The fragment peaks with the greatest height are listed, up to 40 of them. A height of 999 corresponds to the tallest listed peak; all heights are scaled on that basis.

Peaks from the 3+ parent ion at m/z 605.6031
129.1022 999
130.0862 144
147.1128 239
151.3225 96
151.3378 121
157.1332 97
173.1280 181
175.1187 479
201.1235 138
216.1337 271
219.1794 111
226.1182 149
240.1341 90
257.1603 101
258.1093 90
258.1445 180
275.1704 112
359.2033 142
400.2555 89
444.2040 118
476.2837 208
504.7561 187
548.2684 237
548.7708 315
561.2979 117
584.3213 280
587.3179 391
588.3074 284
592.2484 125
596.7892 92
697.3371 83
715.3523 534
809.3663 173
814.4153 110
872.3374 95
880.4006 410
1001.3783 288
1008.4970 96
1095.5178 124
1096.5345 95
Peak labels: {"y1 +K": 147.1128, "y3 +C(cam)H": 444.2040, "y6 +GTL": 715.3523, "y7 +V": 814.4153, "b8": 872.3374, "b9 +E": 1001.3783, "y1-H2O": 129.1022, "y1-NH3": 130.0862, "y6-H2O": 697.3371}
Likeliest peptide: SDTEHSTNEVGTLC(cam)HK
Posterior probability: 0.90
Calculated mass: 1813.7901 Da
Precursor error: -1.4 ppm
Matched intensity: 32%
Organism: Homo sapiens
Neutral mass: 1813.787 Da
Order not shown by the fragments: S1-N8, G11-L13, C14-H15

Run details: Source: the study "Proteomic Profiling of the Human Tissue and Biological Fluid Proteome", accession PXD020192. The analysed material came from Homo sapiens. The sample: material: frontal cortex; clinical group: normal. The digesting enzyme was trypsin. Recorded with HCD fragmentation (instrument: Q Exactive HF).